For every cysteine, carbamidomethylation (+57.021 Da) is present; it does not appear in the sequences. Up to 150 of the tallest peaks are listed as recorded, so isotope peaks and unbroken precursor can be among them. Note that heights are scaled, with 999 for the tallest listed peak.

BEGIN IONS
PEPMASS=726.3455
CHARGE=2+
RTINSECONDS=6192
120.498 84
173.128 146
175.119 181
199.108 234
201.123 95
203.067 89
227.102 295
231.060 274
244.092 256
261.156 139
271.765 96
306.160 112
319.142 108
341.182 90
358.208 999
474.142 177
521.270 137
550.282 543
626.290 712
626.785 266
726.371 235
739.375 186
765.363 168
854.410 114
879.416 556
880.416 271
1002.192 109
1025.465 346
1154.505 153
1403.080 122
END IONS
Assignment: LSPEGNDAFYPGGK (99%)
Formula: C65H94N16O22; Calculated mass: 1450.6729 Da; Mass error: +2.5 ppm; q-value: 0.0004; Taxon: Physcomitrium patens
Assignments: 173.128 a2, 199.108 internal PE-28, 201.123 b2, 227.102 internal PE, 261.156 y3, 341.182 y4-17, 358.208 y4, 521.270 y5, 626.290 y12^2+, 739.375 y7, 1025.465 y10, 1154.505 y11

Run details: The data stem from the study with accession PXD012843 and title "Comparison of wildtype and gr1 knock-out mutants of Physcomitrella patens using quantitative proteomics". Taxonomy: Physcomitrium patens. The enzyme used for digestion was trypsin. The instrument was Q Exactive, and the fragmentation method was HCD.